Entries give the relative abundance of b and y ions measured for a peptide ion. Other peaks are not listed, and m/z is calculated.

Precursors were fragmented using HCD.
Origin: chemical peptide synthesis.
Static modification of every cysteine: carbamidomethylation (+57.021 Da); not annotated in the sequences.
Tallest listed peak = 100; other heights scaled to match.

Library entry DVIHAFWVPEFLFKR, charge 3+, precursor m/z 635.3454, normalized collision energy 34
175.119,"23" [y1]
215.103,"6" [b2]
282.187,"3" [y4^2]
303.214,"4" [y2]
328.187,"3" [b3]
355.721,"7" [y5^2]
435.219,"7" [b7^2]
450.282,"14" [y3]
465.246,"13" [b4]
468.769,"67" [y7^2]
484.753,"2" [b8^2]
536.283,"30" [b5]
563.366,"16" [y4]
611.343,"2" [y9^2]
683.351,"26" [b6]
684.877,"1" [y10^2]
710.435,"37" [y5]
720.395,"2" [y11^2]
788.925,"2" [y12^2]
801.411,"1" [b13^2]
839.477,"26" [y6]
869.430,"29" [b7]
936.530,"100" [y7]
968.499,"19" [b8]
1035.599,"3" [y8]
1221.678,"2" [y9]
1368.746,"2" [y10]

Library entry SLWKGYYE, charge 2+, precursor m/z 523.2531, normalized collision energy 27
148.060,"27" [y1]
201.123,"31" [b2]
311.124,"17" [y2]
387.203,"2" [b3]
423.195,"3" [y6^2]
479.737,"3" [y7^2]
531.209,"2" [y4]
572.319,"3" [b5]
659.304,"14" [y5]
735.382,"26" [b6]
845.383,"100" [y6]
898.446,"11" [b7]
958.467,"2" [y7]

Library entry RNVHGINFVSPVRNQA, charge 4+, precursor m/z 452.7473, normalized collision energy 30
254.143,"3" [b4^2]
282.654,"7" [b5^2]
339.196,"9" [b6^2]
342.693,"12" [y6^2]
370.220,"3" [b3]
375.537,"8" [b10^3]
386.209,"3" [y7^2]
396.217,"100" [b7^2]
469.751,"57" [b8^2]
488.258,"5" [y4]
507.279,"5" [b4]
519.286,"3" [b9^2]
562.802,"2" [b10^2]
564.300,"3" [b5]
587.326,"6" [y5]
677.384,"3" [b6]
684.379,"29" [y6]
771.411,"23" [y7]
791.427,"4" [b7]

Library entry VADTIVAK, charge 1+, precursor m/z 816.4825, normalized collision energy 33
147.113,"24" [y1]
171.113,"17" [b2]
218.150,"36" [y2]
286.140,"29" [b3]
317.218,"70" [y3]
387.187,"100" [b4]
430.302,"20" [y4]
500.271,"95" [b5]
531.350,"23" [y5]
599.340,"23" [b6]
646.377,"11" [y6]
670.377,"7" [b7]
717.414,"5" [y7]

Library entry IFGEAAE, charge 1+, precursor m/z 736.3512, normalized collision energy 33
148.060,"45" [y1]
219.098,"53" [y2]
261.160,"100" [b2]
290.135,"20" [y3]
318.181,"89" [b3]
447.224,"30" [b4]
518.261,"12" [b5]
589.298,"5" [b6]
623.267,"8" [y6]

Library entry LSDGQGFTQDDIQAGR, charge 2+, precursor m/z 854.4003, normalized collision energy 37
175.119,"22" [y1]
201.123,"17" [b2]
232.140,"30" [y2]
303.178,"45" [y3]
316.150,"7" [b3]
373.172,"6" [b4]
431.236,"42" [y4]
501.230,"4" [b5]
544.320,"100" [y5]
558.252,"2" [b6]
659.347,"66" [y6]
705.320,"1" [b7]
774.374,"42" [y7]
902.433,"35" [y8]
1003.480,"80" [y9]
1150.549,"26" [y10]
1207.570,"75" [y11]
1335.629,"3" [y12]
1392.650,"8" [y13]
1507.677,"3" [y14]
1594.709,"2" [y15]